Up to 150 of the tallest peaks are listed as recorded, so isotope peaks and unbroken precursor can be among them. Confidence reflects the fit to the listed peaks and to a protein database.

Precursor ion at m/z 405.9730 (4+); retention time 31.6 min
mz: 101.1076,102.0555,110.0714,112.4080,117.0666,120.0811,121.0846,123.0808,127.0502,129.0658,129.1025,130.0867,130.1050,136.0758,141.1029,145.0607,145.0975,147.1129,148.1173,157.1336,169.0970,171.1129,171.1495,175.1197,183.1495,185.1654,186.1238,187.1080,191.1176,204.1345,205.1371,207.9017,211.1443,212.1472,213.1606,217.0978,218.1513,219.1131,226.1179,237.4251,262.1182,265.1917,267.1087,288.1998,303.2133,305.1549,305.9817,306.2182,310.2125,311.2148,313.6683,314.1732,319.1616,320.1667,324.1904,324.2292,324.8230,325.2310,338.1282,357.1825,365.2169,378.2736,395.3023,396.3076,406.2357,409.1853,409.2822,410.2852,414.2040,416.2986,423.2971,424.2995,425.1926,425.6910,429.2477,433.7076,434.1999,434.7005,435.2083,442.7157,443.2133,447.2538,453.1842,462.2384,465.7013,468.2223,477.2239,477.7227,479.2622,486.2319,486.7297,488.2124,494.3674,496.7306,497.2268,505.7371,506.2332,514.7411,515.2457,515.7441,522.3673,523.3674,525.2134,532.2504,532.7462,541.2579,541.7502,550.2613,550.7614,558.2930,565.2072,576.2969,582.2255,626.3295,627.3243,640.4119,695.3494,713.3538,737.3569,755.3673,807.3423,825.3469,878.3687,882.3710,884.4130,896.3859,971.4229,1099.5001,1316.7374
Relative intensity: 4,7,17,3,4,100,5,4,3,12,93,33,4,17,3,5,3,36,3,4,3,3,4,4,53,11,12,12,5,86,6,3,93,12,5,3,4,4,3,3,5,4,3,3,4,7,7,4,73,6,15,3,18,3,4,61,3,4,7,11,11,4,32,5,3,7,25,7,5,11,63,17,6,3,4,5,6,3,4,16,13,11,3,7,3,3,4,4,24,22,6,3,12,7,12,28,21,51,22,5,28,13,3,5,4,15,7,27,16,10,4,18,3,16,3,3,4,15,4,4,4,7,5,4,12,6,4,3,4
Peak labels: 147.1129 y1+ | 204.1345 y2+ | 319.1616 y3+ | 447.2538 y4+ | 576.2969 y5+ | 713.3538 y6+ | 357.1825 y6++ | 414.2040 y7++ | 884.4130 y8+ | 442.7157 y8++ | 486.2319 y9++ | 514.7411 y10++ | 550.2613 y11++ | 211.1443 b2+ | 324.2292 b3+ | 423.2971 b4+ | 522.3673 b5+ | 129.1025 y1-H2O+ | 130.0867 y1-NH3+ | 186.1238 y2-H2O+ | 187.1080 y2-NH3+ | 429.2477 y4-H2O+ | 558.2930 y5-H2O+ | 695.3494 y6-H2O+ | 433.7076 y8-H2O++ | 434.1999 y8-NH3++ | 477.2239 y9-H2O++ | 505.7371 y10-H2O++ | 541.2579 y11-H2O++ | 541.7502 y11-NH3++ | 306.2182 b3-H2O+ | 183.1495 a2+ | 395.3023 a4+ | 494.3674 a5+ | 117.0666 internal-GS-CO | 127.0502 internal-GS-H2O | 129.0658 internal-AG | 145.0607 internal-GS | 171.1129 internal-VA | 185.1654 internal-LV-CO | 213.1606 internal-LV | 267.1087 internal-HE | 310.2125 internal-PLV | 409.2822 internal-PLVV | 101.1076 imm K | 102.0555 imm E | 110.0714 imm H | 130.1050 y1-H2O+ 13C | 148.1173 y1+ 13C | 205.1371 y2+ 13C | 212.1472 b2+ 13C | 311.2148 internal-PLV 13C | 320.1667 y3+ 13C | 325.2310 b3+ 13C | 396.3076 a4+ 13C | 410.2852 internal-PLVV 13C | 424.2995 b4+ 13C | 434.7005 y8-NH3++ 13C | 443.2133 y8++ 13C | 477.7227 y9-H2O++ 13C | 486.7297 y9++ 13C | 515.2457 y10++ 13C | 515.7441 y10++ 13C2 | 523.3674 b5+ 13C | 550.7614 y11++ 13C
Interpretation: LPLVVAGSGNHEKDGK - 99%
Mods: none
Formula: C70H117N21O23
Monoisotopic mass: 1619.8631 Da
Matched intensity: 73%
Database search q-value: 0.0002
Protein match: Bifunctional carbon monoxide dehydrogenase/acetyl-CoA synthase, subunit delta (CD630_07250, Q189S1)
Residues: 124-139
Taxon: Clostridioides difficile
Observed mass: 1619.863 Da
Stretches of unproven order: L1-P2

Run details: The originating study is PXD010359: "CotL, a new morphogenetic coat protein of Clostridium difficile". In terms of species, the sample is from Clostridioides difficile 630. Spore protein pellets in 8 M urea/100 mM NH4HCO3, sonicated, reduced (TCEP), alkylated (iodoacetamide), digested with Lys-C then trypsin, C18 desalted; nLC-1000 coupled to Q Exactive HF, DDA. The sample: strain: 630; material: spores; extract: total spore proteins, urea 8 M. Digest: trypsin. Acquisition details: instrument Q Exactive HF, fragmentation HCD.